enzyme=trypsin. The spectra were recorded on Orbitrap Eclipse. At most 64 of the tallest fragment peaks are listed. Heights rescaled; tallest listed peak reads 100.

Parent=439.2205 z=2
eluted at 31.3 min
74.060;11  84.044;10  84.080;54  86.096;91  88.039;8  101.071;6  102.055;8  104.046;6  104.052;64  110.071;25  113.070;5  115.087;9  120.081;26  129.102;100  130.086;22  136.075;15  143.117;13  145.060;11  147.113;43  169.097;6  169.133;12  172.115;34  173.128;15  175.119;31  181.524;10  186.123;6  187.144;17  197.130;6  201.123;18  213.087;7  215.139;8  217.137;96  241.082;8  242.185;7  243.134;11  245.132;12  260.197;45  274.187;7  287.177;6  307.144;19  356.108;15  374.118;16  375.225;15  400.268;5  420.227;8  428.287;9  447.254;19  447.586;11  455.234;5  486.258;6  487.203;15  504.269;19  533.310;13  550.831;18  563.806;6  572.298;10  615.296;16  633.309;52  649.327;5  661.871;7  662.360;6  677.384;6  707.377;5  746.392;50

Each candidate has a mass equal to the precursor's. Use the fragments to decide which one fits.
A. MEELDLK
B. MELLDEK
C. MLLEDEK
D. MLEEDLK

The answer is D. The b and y ion matches total 4 for A, 3 for B, 4 for C and 7 for D.

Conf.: 99%
Identified fragments: 84.044 -> imm. E-H2O, 84.080 -> imm. K-NH3, 86.096 -> imm. L/I, 88.039 -> imm. D, 102.055 -> imm. E, 104.052 -> imm. M, 129.102 -> y1-H2O, 130.086 -> y1-NH3, 147.113 -> y1, 215.139 -> internal LE-CO, 217.137 -> a2, 242.185 -> y2-H2O, 243.134 -> internal LE, 245.132 -> b2, 260.197 -> y2, 356.108 -> internal EED-H2O, 374.118 -> internal EED, 375.225 -> y3, 486.258 -> y4-H2O, 487.203 -> internal LEED, 504.269 -> y4, 615.296 -> y5-H2O, 633.309 -> y5, 746.392 -> y6